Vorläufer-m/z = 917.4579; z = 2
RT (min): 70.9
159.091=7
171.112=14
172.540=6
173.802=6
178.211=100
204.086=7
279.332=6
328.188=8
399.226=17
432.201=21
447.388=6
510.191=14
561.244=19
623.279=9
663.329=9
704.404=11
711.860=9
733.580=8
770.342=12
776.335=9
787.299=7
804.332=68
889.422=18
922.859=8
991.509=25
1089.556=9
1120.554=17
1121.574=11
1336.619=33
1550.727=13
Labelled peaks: 171.112 b2, 328.188 int VLD, 399.226 b4, 704.404 y8, 991.509 y11, 1120.554 y12, 1336.619 y14, 1550.727 y16
Suggested sequence: AVLDVSEEGTEASAATGVK
Match confidence: highly likely
Also possible: none in contention
Modifications: none; Theoretical neutral mass: 1832.9004 Da; Error: +0.5 ppm; Share of listed intensity explained: 27%; Backbone bonds with an ion: 7 of 18; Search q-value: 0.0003; Order taken from the database: A1-V2, S6-E7, G9-E11, A12-K19

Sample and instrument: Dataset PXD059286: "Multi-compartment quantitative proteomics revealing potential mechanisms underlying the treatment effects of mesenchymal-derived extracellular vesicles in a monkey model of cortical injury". The sample was prepared from Macaca mulatta. Protease: trypsin. These are HCD spectra acquired on Orbitrap Fusion Lumos.